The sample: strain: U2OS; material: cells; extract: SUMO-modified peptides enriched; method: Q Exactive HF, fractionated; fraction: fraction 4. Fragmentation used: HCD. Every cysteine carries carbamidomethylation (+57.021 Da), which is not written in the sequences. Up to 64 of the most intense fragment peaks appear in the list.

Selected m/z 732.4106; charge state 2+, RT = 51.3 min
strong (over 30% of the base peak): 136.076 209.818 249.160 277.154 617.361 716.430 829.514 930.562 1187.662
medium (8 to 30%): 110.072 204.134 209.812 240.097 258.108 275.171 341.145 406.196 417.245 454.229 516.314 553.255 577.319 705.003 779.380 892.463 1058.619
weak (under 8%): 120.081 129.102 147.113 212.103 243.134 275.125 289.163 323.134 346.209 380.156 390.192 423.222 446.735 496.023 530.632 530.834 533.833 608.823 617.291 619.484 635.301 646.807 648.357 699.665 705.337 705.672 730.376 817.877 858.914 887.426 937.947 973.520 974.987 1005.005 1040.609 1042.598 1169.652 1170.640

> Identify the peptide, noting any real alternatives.
1. YIEQTLVTVAAAGK - very strong, 99%

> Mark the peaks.
| m/z | ion |
|---|---|
| 129.102 | y1-H2O |
| 136.076 | immonium Y |
| 147.113 | y1 |
| 204.134 | y2 |
| 240.097 | int(EQ-H2O) |
| 243.134 | int(IE) |
| 249.160 | a2 |
| 258.108 | int(EQ) |
| 275.171 | y3 |
| 277.154 | b2 |
| 346.209 | y4 |
| 406.196 | b3 |
| 417.245 | y5 |
| 516.314 | y6 |
| 617.291 | b5-H2O |
| 617.361 | y7 |
| 635.301 | b5 |
| 716.430 | y8 |
| 730.376 | b6-H2O |
| 829.514 | y9 |
| 930.562 | y10 |
| 1040.609 | y11-H2O |
| 1058.619 | y11 |
| 1169.652 | y12-H2O |
| 1170.640 | y12-NH3 |
| 1187.662 | y12 |

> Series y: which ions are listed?
y1, y2, y3, y4, y5, y6, y7, y8, y9, y10, y11 and y12.

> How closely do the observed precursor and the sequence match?
m/z calculated: 732.4088. Resulting error: +2.4 ppm.

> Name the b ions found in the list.
b2, b3 and b5.

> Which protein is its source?
Transcriptional repressor protein YY1 (YY1, P25490), residues 145 to 158.